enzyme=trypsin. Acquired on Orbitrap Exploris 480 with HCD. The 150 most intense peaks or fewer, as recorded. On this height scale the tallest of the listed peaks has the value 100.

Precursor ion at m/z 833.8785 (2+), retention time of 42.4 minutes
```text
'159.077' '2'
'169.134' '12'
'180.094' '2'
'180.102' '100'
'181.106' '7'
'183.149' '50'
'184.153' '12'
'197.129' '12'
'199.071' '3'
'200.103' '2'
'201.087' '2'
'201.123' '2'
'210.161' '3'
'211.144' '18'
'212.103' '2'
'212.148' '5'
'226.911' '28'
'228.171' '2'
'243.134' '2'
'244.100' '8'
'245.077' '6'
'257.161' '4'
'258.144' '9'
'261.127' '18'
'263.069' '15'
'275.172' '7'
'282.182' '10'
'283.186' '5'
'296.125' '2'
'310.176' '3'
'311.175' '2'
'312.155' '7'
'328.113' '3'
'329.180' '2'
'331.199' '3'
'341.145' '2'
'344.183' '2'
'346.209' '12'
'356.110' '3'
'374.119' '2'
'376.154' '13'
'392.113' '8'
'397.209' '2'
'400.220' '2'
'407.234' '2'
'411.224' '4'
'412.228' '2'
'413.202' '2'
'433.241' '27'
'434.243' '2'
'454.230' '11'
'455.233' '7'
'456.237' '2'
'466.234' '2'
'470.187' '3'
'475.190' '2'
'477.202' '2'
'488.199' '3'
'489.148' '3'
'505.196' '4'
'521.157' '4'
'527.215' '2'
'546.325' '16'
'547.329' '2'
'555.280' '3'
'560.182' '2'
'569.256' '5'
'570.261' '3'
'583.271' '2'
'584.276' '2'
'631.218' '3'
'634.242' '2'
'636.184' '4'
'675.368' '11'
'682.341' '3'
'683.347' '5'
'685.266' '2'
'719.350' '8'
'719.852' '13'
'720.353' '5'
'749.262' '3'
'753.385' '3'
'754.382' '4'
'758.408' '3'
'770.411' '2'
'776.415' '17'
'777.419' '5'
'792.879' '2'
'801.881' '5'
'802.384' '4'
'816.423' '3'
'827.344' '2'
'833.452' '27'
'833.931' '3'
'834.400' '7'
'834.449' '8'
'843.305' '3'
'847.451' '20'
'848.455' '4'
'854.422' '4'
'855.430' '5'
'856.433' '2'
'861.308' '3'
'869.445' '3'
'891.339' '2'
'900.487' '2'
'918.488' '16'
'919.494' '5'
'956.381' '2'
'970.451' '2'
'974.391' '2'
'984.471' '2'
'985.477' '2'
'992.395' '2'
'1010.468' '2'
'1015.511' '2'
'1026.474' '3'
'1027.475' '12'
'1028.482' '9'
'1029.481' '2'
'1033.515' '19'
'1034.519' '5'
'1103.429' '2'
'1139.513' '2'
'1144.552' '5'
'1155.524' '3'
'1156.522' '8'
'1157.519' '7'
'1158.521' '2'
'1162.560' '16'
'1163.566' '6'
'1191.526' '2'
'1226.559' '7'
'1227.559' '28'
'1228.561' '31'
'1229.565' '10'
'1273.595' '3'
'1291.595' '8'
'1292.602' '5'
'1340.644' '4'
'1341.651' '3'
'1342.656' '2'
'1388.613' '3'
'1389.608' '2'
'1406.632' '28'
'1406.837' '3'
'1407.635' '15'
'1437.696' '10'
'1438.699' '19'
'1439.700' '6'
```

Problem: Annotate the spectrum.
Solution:
- 197.129: b2-CH4SO
- 257.161: y2-H2O
- 258.144: y2-NH3
- 261.127: b2
- 275.172: y2
- 312.155: b3-CH4SO
- 329.180: y3-NH3
- 344.183: int TEL
- 346.209: y3
- 356.110: int DEE-H2O
- 374.119: int DEE
- 376.154: b3
- 392.113: int M[+15.9949]DE
- 400.220: int LSAQ
- 433.241: y4
- 434.243: y4 13C
- 477.202: a4
- 489.148: int DEED
- 505.196: b4
- 521.157: int M[+15.9949]DEE
- 546.325: y5
- 547.329: y5 13C
- 634.242: b5
- 675.368: y6
- 685.266: b6-CH4SO
- 749.262: b6
- 758.408: y7-H2O
- 776.415: y7
- 777.419: y7 13C
- 801.881: parent-CH4SO^2
- 802.384: parent-CH4SO^2 13C
- 827.344: b8-CH4SO
- 847.451: y8
- 848.455: y8 13C
- 891.339: b8
- 900.487: y9-H2O
- 918.488: y9
- 919.494: y9 13C
- 992.395: b9
- 1015.511: y10-H2O
- 1033.515: y10
- 1034.519: y10 13C
- 1103.429: b10-H2O
- 1144.552: y11-H2O
- 1162.560: y11
- 1163.566: y11 13C
- 1273.595: y12-H2O
- 1291.595: y12
- 1292.602: y12 13C
- 1388.613: y13-H2O
- 1389.608: y13-H2O 13C
- 1406.632: y13
- 1407.635: y13 13C

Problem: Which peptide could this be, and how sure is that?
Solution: {"LM[+15.9949]DEEDAATELSAQK": "secure"}

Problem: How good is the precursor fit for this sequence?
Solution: The calculated m/z is 833.8774, so the error is +1.3 ppm.